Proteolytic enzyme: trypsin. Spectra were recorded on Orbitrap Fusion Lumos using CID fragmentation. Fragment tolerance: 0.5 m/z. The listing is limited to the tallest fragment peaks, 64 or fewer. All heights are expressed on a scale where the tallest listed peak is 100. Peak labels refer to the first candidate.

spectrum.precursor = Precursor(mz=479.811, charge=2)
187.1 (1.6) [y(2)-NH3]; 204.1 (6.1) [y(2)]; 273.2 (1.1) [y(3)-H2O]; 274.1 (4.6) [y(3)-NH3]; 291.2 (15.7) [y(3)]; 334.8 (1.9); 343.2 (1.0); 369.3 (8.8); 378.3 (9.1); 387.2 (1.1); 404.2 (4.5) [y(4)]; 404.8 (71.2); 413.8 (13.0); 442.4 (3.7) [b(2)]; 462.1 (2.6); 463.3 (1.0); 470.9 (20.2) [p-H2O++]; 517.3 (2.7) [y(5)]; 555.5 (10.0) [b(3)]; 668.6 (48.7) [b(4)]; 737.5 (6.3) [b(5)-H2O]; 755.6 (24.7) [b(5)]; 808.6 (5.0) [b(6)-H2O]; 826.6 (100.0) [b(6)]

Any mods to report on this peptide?
Yes, the peptide has a TMT 6/10/11-plex tag on the N-terminus.

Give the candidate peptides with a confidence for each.
1. [+229.1629]-IVLLSAN (confidence 99%)

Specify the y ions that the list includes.
y2, y3, y4 and y5.

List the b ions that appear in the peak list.
b2, b3, b4, b5 and b6.

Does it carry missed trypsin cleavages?
No.

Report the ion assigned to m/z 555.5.
The ion observed at m/z 555.5 is b(3). It represents the first 3 residues (IVL), charge 1+.